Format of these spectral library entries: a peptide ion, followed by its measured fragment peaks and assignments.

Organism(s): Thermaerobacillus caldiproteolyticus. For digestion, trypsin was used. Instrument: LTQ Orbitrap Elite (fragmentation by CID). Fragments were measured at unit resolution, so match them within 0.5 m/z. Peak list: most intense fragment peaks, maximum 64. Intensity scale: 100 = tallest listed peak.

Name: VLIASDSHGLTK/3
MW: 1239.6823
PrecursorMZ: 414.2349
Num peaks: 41
185.1 11 a2
186.0 2
187.0 4
188.0 2
213.1 16 b2
214.0 2
240.1 1
249.0 2
268.1 1
321.9 3 y6²⁺
326.2 2 b3
327.0 15
343.7 3
345.0 1
369.1 1
371.2 2
379.2 2
383.6 1
386.2 2
392.1 1
393.0 2
396.2 8
397.2 8 b4
398.2 2 b4 13C
399.1 3
404.6 1
405.5 12
422.6 2
458.4 15 y9²⁺
506.1 1
508.2 1
514.9 100 y10²⁺
516.0 6
571.6 8 y11²⁺
602.3 3
611.3 1
615.3 1
640.4 1
641.4 3
671.4 1
728.5 2
How sure: 99%

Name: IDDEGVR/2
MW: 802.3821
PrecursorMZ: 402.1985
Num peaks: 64
129.2 2
157.0 3 y1-H2O
158.2 2
175.0 20 y1
180.2 5
183.1 13
201.1 14 a2
229.1 32 b2
230.0 3
244.4 3
245.1 3
261.3 2
274.2 2 y2
278.3 8
279.2 2
286.1 3
287.2 2
324.3 3
325.1 2
331.2 17 y3
332.3 3
338.0 2
344.1 7 b3
345.1 2
346.2 3
357.3 2
358.1 2
366.1 4
367.2 9
368.2 4
369.1 2
370.6 5
379.1 2
380.0 3
383.2 4
384.2 41
385.2 18
386.0 2
386.9 3
390.1 2
392.3 23
393.2 32 precursor-H2O²⁺
393.9 11
416.2 2
427.1 2
455.1 2 b4-H2O
460.2 10 y4
461.2 3 y4 13C
473.2 5 b4
474.3 2
488.1 2
506.3 2
507.4 2
524.2 10
525.3 3
544.3 11
575.2 100 y5
576.2 24 y5 13C
629.2 2 b6
645.5 2
672.3 3 y6-H2O
690.3 38 y6
691.3 11 y6 13C
731.6 4
How sure: 99%

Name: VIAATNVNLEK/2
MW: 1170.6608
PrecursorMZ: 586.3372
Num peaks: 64
185.1 18 a2
213.1 20 b2
249.1 16
265.3 4
277.1 10
284.1 13 b3
355.4 5 b4
357.4 5
438.2 4 b5-H2O
454.9 5
456.3 5 b5
471.4 15
480.3 9 y9²⁺
481.2 6
486.3 4 y4-NH3
487.2 5
490.3 5
495.5 7
498.5 4
503.4 10 y4
504.3 9
522.6 17
529.3 13
533.3 8
537.2 8
542.2 5
554.5 7
555.4 11
564.0 21
565.4 8
568.3 21
569.4 13
571.1 7
576.7 17
577.6 59 precursor-H2O²⁺
602.4 7 y5
669.4 9 b7
674.4 9
680.4 7
716.4 14 y6
717.5 8 y6 13C
737.0 9
767.4 13
775.5 8
779.3 4
793.4 32
817.5 29 y7
818.5 10 y7 13C
829.0 7
874.5 5
878.5 5 b9-H2O
888.5 26 y8
889.5 7 y8 13C
896.5 42 b9
897.4 5 b9 13C
908.4 16
941.7 7 y9-H2O
942.6 7
959.6 100 y9
960.5 43 y9 13C
961.4 5
972.5 12
1007.5 28 b10-H2O
1025.6 5 b10
How sure: 99%